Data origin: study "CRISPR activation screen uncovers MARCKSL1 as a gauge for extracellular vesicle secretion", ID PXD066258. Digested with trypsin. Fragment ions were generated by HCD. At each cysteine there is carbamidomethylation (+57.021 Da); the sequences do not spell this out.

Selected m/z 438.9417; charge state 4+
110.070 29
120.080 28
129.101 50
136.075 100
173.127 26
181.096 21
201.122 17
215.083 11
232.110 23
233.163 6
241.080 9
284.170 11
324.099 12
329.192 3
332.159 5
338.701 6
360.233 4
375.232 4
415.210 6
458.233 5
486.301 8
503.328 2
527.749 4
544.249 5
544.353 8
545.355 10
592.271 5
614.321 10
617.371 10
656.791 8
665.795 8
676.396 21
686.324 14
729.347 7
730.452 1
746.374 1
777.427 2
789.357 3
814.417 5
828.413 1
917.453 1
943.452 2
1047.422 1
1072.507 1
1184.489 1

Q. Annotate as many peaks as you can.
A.
H immonium 110.07
y1-H2O 129.10
Y immonium 136.08
y2 284.17
b2 324.10
y3 415.21
y9-H2O^2 527.75
y4 544.25
y10-H2O^2 592.27
y11-H2O^2 656.79
y11^2 665.80
y6 686.32
y7 814.42
y8 943.45
y9 1072.51

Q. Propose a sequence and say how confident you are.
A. YCVEEEEKAAEMHK
Confidence: high, 99%

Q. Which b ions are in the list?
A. b2.

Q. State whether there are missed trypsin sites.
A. Yes, 1; the enzyme did not cut after K8.